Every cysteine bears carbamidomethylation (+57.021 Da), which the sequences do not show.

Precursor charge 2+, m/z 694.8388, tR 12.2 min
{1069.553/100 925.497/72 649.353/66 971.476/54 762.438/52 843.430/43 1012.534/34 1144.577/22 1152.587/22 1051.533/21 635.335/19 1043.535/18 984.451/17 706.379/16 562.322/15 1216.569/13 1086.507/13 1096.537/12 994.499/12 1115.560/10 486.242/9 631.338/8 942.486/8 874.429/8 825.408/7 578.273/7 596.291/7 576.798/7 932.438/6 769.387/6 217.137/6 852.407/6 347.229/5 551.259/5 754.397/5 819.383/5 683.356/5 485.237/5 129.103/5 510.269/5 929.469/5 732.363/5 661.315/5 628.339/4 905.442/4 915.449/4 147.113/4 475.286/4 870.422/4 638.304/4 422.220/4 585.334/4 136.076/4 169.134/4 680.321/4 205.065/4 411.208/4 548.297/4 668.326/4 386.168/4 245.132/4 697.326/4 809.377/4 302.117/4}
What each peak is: 129.10 [y1-18]; 136.08 [imm Y]; 147.11 [y1]; 205.07 [int M[Oxidation]G]; 302.12 [b3-18]; 347.23 [y3]; 475.29 [y4]; 562.32 [y5]; 631.34 [y6-18]; 649.35 [y6]; 762.44 [y7]; 925.50 [y8]; 1012.53 [y9]; 1051.53 [y10-18]; 1069.55 [y10]; 1152.59 [y11-64]
Call: ATM[Oxidation]GSYISSQTVK
Est. probability: 99%
Close rivals: none close
Mods: oxidation on M3
Elemental formula: C58H97N15O22S
Bonds covered: 9 of 12
Protein match: Proteasome subunit beta (PPAR00522_LOCUS21067, A0A7S0YSK3)
Location: 79-91
Measured neutral mass: 1387.663 Da
Residues whose order the peaks leave open: A1-M3, T11-V12

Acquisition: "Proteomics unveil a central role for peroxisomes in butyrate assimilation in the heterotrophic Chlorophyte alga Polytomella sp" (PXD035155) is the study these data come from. The sample material stems from Polytomella sp. SAG 198.80. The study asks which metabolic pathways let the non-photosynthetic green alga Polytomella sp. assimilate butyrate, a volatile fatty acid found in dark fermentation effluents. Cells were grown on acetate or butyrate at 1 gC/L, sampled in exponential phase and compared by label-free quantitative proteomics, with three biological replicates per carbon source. The sample: strain: SAG 198.80; material: cells; medium: HBP medium with butyrate (1 gC/L); time: exponential growth phase. Proteins were digested with trypsin. Mass spectrometer: Q Exactive HF.